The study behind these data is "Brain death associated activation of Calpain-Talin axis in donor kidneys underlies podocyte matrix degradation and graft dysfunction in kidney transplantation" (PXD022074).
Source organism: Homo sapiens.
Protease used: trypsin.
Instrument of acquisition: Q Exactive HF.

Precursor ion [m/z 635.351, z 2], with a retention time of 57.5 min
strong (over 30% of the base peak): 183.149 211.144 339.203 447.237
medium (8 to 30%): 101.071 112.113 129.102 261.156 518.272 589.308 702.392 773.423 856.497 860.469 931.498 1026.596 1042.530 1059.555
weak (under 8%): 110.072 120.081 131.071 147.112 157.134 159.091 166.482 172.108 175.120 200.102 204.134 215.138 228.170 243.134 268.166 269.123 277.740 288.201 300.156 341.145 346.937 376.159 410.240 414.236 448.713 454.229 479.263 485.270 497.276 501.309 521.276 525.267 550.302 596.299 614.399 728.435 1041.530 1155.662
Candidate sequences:
1. [+26.0157]-ALQASALAAWGGK, 85%
2. none of these, 15%
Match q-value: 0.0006
Protein match: Fructose-bisphosphate aldolase B (ALDOB, P05062)
Location: 305-317
Measured neutral mass: 1268.687 Da
Stretches of unproven order: A1-L2
Labelled peaks: [(101.071, "imm. Q"), (129.102, "y1-18"), (147.112, "y1"), (159.091, "imm. W"), (172.108, "int. QA-28"), (183.149, "a2"), (200.102, "int. QA"), (204.134, "y2"), (211.144, "b2"), (261.156, "y3"), (339.203, "b3"), (410.240, "b4"), (447.237, "y4"), (479.263, "b5-18"), (497.276, "b5"), (518.272, "y5"), (521.276, "y11-18^2+"), (550.302, "b6-18"), (589.308, "y6"), (702.392, "y7"), (773.423, "y8"), (860.469, "y9"), (931.498, "y10"), (1042.530, "y11-17"), (1059.555, "y11")]